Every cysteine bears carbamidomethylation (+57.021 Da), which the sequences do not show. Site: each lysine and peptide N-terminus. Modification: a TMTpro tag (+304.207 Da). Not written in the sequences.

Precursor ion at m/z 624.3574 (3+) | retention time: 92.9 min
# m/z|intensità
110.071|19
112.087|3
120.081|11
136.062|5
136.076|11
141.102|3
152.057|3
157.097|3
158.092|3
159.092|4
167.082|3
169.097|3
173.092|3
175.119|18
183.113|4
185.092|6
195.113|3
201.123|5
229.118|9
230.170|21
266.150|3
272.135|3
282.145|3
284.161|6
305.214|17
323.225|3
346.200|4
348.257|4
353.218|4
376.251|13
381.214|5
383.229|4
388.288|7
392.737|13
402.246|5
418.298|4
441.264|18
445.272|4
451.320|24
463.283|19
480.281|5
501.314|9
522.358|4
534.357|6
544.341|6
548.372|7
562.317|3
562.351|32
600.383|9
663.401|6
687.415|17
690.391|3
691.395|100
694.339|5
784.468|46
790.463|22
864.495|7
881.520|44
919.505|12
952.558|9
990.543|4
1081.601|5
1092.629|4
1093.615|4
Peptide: ASVEVEAPPSVVLNR, 0.99
PTMs: only the fixed ones
Formula: C76[13C]7H140N20[15N]2O26
Calculated mass: 1870.0485 Da
Precursor error: +1.0 ppm
Matched intensity: 77%
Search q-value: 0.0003
Protein match: StAR-related lipid transfer protein 13 (STARD13, Q9Y3M8)
Position in protein: 955-969
Protein's organism: Homo sapiens
Annotated peaks:
  112.087 imm. R-NH3
  141.102 int(AP-CO)
  157.097 int(PS-CO)
  158.092 y1-NH3
  167.082 int(PS-H2O)
  169.097 int(AP)
  175.119 y1
  185.092 int(PS)
  195.113 int(PP)
  201.123 int(VE-CO)
  229.118 int(VE)
  266.150 int(APP)
  272.135 y2-NH3
  282.145 int(PPS)
  284.161 int(PSV)
  305.214 whole tag
  348.257 a1
  376.251 b1
  381.214 int(PPSV)
  383.229 int(PSVV)
  392.737 y7 2+
  402.246 y3
  441.264 y8 2+
  445.272 b2-H2O
  463.283 b2
  480.281 int(PPSVV)
  501.314 y4
  534.357 a3
  544.341 b3-H2O
  562.351 b3
  600.383 y5
  663.401 a4
  687.415 y6
  691.395 b4
  784.468 y7
  790.463 b5
  864.495 y8-NH3
  881.520 y8
  919.505 b6
  952.558 y9
  990.543 b7
  1081.601 y10

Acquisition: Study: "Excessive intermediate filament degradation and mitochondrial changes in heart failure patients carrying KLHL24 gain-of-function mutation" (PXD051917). Organism(s): Homo sapiens. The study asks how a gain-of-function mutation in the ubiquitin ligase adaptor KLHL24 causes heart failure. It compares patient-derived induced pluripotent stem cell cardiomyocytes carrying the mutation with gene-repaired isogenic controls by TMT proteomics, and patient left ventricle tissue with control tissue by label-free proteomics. Digestion: trypsin. MS2 spectra: HCD, acquired on Orbitrap Exploris 480.